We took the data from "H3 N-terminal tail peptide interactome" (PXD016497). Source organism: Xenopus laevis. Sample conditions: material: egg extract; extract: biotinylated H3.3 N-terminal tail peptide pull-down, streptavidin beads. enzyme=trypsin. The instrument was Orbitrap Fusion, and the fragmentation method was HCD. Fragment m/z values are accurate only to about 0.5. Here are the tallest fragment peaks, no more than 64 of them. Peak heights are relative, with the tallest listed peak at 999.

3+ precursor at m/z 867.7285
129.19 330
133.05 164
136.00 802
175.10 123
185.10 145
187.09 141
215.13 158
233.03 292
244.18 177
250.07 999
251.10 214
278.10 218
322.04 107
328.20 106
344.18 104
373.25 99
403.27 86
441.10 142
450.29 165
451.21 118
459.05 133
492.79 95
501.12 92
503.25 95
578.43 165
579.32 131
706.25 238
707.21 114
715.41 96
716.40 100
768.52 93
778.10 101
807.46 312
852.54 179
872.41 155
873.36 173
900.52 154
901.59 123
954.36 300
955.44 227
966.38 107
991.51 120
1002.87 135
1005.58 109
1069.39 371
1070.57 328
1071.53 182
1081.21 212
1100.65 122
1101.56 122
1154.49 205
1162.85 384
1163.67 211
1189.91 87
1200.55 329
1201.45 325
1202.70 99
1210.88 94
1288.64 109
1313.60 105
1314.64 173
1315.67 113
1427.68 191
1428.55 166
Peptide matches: {"NYYDDLDFKNIMDFTQQQFR": "secure, 99%"}
Modifications: none
Chemical formula: C117H165N29O37S
Monoisotopic mass: 2600.1642 Da
Bonds covered: 14 of 19
From protein: Tetraspanin (tspan15.L, Q6GN81)
Taxon: Xenopus laevis
Measured neutral mass: 2600.164 Da
Residues the ladder does not order: N1-Y2, L6-K9
What each peak is: 136.00 imm. Y | 175.10 y1 | 250.07 a2 | 278.10 b2 | 322.04 y2 | 441.10 b3 | 450.29 y3 | 578.43 y4 | 706.25 y5 | 707.21 y5 M+1 | 807.46 y6 | 954.36 y7 | 955.44 y7 M+1 | 966.38 y15^2 | 1069.39 y8 | 1081.21 y17^2 | 1162.85 y18^2 | 1200.55 y9 | 1288.64 b10 | 1313.60 y10 | 1427.68 y11 | 1428.55 y11 M+1